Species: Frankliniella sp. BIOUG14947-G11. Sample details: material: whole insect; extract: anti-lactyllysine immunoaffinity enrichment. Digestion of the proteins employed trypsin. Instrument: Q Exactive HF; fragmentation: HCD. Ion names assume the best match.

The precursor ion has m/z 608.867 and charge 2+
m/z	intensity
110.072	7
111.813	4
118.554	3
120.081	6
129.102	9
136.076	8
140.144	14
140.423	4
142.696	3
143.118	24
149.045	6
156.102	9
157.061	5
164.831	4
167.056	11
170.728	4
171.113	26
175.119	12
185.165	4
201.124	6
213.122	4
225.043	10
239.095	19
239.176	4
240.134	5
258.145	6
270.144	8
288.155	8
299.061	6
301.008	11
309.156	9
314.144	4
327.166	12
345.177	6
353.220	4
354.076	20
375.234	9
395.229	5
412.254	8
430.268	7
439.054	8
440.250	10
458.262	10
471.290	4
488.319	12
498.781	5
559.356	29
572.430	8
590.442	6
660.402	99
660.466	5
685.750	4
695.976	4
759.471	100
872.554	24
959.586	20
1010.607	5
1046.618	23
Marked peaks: 759.471 = y6, 660.402 = y5, 559.356 = y4, 171.113 = b2, 872.554 = y7, 143.118 = a2, 1046.618 = y9, 959.586 = y8, 488.319 = y3, 327.166 = b4-H2O, 175.119 = y1, 458.262 = b5, 440.250 = b5-H2O, 375.234 = y2, 270.144 = internal LSS-H2O, 288.155 = internal LSS, 430.268 = a5, 201.124 = internal LS, 258.145 = b3, 345.177 = b4, 240.134 = b3-H2O, 471.290 = y3-NH3
ID: GLSSLVTALK[Lactyl]R, 90%
Chemical formula: C53H97N15O17 | Calculated mass: 1215.7187 Da | Share of listed intensity explained: 65% | Backbone bonds with an ion: 9 of 10 | From protein: Protein krasavietz (LOC113207816, A0A6J1SLX7) | Residues: 200-210 | Observed mass: 1215.719 Da | Stretches of unproven order: G1-L2